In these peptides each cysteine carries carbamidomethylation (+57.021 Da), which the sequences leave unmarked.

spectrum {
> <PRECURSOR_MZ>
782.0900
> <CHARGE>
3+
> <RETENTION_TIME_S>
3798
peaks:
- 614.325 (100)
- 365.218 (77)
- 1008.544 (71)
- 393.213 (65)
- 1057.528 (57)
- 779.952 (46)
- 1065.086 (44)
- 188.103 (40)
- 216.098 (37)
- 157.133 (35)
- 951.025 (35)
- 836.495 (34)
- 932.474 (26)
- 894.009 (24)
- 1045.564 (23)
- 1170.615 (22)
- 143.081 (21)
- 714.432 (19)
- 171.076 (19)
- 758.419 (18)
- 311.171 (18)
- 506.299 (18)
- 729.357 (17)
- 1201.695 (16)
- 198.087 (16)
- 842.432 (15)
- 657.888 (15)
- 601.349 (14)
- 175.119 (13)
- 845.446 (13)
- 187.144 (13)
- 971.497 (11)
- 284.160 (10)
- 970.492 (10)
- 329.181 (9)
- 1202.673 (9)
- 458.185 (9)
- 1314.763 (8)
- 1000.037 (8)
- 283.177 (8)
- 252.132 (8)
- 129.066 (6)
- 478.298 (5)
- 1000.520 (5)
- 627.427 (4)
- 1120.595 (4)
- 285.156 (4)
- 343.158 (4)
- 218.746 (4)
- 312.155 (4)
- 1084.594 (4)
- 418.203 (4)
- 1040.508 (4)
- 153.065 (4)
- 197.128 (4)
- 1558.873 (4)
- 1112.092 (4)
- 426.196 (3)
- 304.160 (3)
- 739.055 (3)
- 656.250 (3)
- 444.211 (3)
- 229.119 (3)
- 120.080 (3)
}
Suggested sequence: no peptide assigned
Observed mass: 2343.248 Da

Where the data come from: The sample is from Homo sapiens. The digestion used trypsin. Measured on Q Exactive.